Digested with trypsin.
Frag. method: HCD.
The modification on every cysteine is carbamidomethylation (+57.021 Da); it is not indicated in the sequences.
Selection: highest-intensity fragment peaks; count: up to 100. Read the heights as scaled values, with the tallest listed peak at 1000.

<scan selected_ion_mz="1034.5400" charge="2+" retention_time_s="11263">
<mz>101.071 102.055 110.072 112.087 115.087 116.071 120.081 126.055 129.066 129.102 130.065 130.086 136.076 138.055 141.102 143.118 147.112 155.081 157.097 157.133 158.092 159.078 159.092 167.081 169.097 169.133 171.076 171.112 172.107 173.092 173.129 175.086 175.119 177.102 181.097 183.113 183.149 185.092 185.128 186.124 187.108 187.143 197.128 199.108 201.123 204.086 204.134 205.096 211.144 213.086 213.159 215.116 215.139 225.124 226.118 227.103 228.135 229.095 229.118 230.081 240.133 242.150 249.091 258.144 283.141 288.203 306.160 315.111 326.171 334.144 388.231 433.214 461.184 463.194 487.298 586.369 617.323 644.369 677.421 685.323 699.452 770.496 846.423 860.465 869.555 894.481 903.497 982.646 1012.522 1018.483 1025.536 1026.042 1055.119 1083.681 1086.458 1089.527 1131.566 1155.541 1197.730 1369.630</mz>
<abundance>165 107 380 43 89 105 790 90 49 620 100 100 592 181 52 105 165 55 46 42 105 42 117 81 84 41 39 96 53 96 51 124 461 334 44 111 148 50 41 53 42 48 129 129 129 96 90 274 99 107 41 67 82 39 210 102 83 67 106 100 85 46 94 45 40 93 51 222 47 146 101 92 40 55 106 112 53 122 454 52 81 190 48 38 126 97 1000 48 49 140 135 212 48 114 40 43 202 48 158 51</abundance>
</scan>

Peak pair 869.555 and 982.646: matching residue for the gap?
The separation is 113.091, consistent with leucine or isoleucine (L/I) at residue mass 113.084.

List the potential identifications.
FDSSYDRNTLVAIVVGVGR
Chance of being right: 90%
Alternatives: none in contention

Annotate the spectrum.
- y17++, 903.497
- imm F, 120.081
- imm Y, 136.076
- y1, 175.119
- y13++, 677.421
- prec-NH3++, 1026.042
- y8, 770.496
- y12, 1197.730
- prec-H2O++, 1025.536
- y9, 869.555
- y11, 1083.681
- y6, 586.369
- y5, 487.298
- y1-NH3, 158.092
- y4, 388.231
- y17-H2O++, 894.481
- y7, 699.452
- y2-NH3, 215.116
- b12++, 685.323
- b12, 1369.630
- y10, 982.646
- imm R-NH3, 112.087
- b9, 1086.458

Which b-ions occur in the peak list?
b9 and b12.

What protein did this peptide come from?
Peptidyl-prolyl cis-trans isomerase FKBP10 (FKBP10, Q96AY3), residues 79 to 97.

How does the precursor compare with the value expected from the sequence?
The error is -4.6 ppm relative to the theoretical m/z of 1034.5447.